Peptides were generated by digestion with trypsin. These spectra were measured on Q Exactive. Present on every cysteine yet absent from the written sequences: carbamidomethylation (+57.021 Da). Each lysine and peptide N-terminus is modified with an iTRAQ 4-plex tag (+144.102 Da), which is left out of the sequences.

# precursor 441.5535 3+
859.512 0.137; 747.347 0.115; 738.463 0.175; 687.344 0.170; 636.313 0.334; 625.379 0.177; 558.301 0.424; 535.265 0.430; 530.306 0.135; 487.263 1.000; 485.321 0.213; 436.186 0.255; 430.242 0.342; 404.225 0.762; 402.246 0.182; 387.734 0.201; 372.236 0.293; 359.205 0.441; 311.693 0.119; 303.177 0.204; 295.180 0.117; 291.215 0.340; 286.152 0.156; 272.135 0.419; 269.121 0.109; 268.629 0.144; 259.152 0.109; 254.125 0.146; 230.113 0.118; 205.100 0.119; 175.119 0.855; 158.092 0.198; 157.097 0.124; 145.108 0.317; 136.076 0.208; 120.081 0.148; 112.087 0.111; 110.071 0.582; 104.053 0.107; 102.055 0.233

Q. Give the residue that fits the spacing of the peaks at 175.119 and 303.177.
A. The spacing of 128.058 matches glutamine (Q), whose residue mass is 128.059.

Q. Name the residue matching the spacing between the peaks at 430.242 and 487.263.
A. The residue mass of glycine (G) is 57.021, which matches the gap of 57.021.

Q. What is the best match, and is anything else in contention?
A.
  VDAGAETMTQR (99%)

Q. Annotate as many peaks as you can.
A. 175.119 [y1], 303.177 [y2], 404.225 [y3], 535.265 [y4], 636.313 [y5], 359.205 [b2], 430.242 [b3], 487.263 [b4], 558.301 [b5], 687.344 [b6], 158.092 [y1-NH3], 286.152 [y2-NH3], 747.347 [y6-H2O], 402.246 [a3], 530.306 [a5], 230.113 [TQ internal], 102.055 [imm E], 104.053 [imm M], 112.087 [imm R-NH3], 145.108 [tag ion]

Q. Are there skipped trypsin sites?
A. Zero.